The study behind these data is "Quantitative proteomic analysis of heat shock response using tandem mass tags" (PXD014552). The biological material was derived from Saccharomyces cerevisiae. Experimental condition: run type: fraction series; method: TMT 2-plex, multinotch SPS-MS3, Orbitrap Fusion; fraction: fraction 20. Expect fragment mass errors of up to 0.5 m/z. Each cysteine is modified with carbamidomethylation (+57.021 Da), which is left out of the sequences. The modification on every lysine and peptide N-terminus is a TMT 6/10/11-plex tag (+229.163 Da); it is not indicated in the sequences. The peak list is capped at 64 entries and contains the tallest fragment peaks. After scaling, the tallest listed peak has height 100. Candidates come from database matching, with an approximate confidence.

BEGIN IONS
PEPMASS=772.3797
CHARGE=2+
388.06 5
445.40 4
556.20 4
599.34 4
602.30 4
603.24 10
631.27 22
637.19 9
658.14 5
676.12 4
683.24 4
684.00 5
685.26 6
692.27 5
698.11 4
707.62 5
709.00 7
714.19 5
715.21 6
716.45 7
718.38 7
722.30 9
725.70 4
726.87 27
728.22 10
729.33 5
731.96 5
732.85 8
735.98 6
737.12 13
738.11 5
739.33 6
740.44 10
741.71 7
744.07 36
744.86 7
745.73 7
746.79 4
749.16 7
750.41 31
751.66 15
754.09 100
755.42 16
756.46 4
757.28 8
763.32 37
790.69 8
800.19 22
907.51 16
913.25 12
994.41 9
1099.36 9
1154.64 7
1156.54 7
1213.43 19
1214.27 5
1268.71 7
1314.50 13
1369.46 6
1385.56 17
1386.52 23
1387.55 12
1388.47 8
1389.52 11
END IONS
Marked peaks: y5+ (637.19), y6+ +Y (800.19), y7+ +I (913.25), y8+ +W (1099.36), y9+ +G (1156.54), y10+ +G (1213.43), b2+ +TG (388.06), b4+ +GW (631.27), b6+ +IY (907.51), b7+ +S (994.41), b10+ +CNT (1369.46), a4+ (603.24), p-H2O++ (763.32), y10+ isotope (1214.27)
Peptide: TGGWIYSCNTR
Match probability: 99%
Could also be: nothing close
Mods: only the fixed ones; Calculated mass: 1542.7452 Da; Explained intensity: 26%; Protein: Protoporphyrinogen oxidase (HEM14, P40012); Protein's organism: Saccharomyces cerevisiae; Neutral mass: 1542.745 Da; Residues whose order the peaks leave open: C8-T10